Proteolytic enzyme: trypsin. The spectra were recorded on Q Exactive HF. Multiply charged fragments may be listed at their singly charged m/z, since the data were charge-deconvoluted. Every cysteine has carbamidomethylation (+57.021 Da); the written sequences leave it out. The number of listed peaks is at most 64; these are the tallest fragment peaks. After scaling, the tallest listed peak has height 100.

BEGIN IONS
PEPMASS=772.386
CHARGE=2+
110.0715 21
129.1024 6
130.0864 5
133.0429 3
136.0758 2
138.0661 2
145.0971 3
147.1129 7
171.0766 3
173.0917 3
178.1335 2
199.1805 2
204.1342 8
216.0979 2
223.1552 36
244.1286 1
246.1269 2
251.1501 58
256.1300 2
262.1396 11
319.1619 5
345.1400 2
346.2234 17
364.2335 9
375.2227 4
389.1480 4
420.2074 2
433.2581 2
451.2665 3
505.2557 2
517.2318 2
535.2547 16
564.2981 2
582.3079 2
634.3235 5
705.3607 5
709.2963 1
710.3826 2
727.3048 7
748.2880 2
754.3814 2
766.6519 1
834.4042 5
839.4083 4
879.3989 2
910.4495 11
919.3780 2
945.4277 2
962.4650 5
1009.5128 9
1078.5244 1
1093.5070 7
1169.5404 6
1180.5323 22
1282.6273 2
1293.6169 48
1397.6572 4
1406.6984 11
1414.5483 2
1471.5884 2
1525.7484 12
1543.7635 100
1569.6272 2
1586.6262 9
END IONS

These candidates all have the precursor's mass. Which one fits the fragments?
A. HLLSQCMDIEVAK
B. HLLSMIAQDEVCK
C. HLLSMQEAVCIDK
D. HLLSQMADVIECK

Candidate C, HLLSMQEAVCIDK.

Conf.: 0.99
Annotated peaks: 110.0715 = Imm-H | 129.1024 = y(1)-H2O | 130.0864 = y(1)-NH3 | 133.0429 = Imm-C(cam) | 147.1129 = y(1) | 223.1552 = a(2) | 244.1286 = y(2)-H2O | 251.1501 = b(2) | 262.1396 = y(2) | 346.2234 = b(3)-H2O | 364.2335 = b(3) | 375.2227 = y(3) | 389.1480 = internal-MQE | 420.2074 = b(7)++ | 433.2581 = b(4)-H2O | 451.2665 = b(4) | 505.2557 = b(9)++ | 535.2547 = y(4) | 564.2981 = b(5)-H2O | 582.3079 = b(5) | 634.3235 = y(5) | 705.3607 = y(6) | 834.4042 = y(7) | 839.4083 = b(7) | 910.4495 = b(8) | 945.4277 = y(8)-NH3 | 962.4650 = y(8) | 1009.5128 = b(9) | 1093.5070 = y(9) | 1169.5404 = b(10) | 1180.5323 = y(10) | 1282.6273 = b(11) | 1293.6169 = y(11) | 1397.6572 = b(12) | 1406.6984 = y(12) | 1543.7635 = parent